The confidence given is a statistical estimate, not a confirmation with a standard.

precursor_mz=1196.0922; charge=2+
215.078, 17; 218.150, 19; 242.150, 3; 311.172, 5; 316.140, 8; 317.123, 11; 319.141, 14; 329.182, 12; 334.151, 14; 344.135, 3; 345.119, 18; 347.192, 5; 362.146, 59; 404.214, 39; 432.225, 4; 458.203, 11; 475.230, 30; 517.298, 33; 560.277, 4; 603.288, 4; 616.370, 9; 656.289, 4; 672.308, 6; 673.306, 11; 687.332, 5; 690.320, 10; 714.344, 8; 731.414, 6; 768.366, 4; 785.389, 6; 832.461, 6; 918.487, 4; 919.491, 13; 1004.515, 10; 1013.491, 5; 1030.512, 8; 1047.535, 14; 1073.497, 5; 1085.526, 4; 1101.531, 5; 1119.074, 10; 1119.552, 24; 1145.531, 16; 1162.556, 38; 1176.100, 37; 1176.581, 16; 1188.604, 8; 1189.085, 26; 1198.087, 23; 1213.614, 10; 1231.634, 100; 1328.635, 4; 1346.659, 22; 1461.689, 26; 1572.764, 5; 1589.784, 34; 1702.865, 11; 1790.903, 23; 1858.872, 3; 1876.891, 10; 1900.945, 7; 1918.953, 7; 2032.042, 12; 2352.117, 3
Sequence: [Carbamyl]-NGFIQSLKDDPSQSTNVLGEAK (85%)
Modified residues: carbamylation on the N-terminus; Formula: C101H163N29O38; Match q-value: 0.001; From protein: Immunoglobulin G-binding protein A (spa, P38507); Location: 123-144; Measured neutral mass: 2390.170 Da; Order taken from the database: N1-G2, L7-Q13, S14-N16, A21-K22
Identified fragments: [(215.078, "b(2)"), (218.150, "y(2)"), (329.182, "y(3)-H2O"), (334.151, "a(3)"), (344.135, "b(3)-H2O"), (345.119, "b(3)-NH3"), (347.192, "y(3)"), (362.146, "b(3)"), (404.214, "y(4)"), (458.203, "b(4)-NH3"), (475.230, "b(4)"), (517.298, "y(5)"), (603.288, "b(5)"), (616.370, "y(6)"), (672.308, "b(6)-H2O"), (690.320, "b(6)"), (785.389, "b(7)-H2O"), (918.487, "y(9)"), (1213.614, "y(12)-NH3")]

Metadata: The sample originates from Saccharomyces cerevisiae. Sample conditions: material: cell lysate; extract: GFP-Trap immunoprecipitate. The protease here was trypsin. Instrument = Q Exactive HF. Multiply charged fragments may be listed at their singly charged m/z, since the data were charge-deconvoluted.